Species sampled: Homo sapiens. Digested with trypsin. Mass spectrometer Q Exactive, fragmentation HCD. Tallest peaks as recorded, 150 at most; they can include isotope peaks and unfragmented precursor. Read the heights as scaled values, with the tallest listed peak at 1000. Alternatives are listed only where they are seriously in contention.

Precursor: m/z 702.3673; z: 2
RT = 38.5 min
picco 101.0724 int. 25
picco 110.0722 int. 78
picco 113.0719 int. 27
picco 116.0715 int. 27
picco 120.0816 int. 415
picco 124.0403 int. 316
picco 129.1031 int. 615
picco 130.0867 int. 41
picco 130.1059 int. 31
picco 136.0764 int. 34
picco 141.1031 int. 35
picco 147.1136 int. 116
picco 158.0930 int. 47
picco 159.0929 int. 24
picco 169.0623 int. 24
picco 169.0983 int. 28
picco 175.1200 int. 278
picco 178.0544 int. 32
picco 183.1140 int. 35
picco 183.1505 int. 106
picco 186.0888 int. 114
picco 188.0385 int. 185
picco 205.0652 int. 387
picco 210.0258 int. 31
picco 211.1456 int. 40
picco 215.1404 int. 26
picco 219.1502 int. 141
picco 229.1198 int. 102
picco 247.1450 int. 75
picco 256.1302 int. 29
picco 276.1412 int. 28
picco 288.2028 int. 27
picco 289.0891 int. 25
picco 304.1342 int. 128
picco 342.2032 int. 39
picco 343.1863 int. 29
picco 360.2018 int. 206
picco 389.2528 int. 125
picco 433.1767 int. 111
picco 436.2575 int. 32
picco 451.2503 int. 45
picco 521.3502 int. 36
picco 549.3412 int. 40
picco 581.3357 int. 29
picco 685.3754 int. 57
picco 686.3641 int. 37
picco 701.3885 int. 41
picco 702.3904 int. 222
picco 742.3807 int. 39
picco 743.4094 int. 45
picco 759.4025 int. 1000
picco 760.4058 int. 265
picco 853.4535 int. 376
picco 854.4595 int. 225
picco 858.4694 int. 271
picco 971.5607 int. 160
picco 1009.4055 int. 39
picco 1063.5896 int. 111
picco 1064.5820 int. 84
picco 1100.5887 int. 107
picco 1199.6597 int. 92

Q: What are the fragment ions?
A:
141.1031 int. PA-CO
158.0930 y_1-NH3
169.0983 int. PA
175.1200 y_1
205.0652 b_2
215.1404 int. TL
229.1198 int. VE
256.1302 int. PAS
276.1412 a_3
288.2028 y_2
304.1342 b_3
342.2032 int. VEL
389.2528 y_3
433.1767 b_4
581.3357 b_6-CH4SO
742.3807 b_7
759.4025 y_7
760.4058 y_7 isotope
858.4694 y_8
971.5607 y_9
1100.5887 y_10
1199.6597 y_11

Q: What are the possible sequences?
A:
- GM(+15.99)VELVPASDTLR: 99%

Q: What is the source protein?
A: Phosphatidylinositol 4-phosphate 3-kinase C2 domain-containing subunit alpha (PIK3C2A, O00443), residues 1182 to 1194.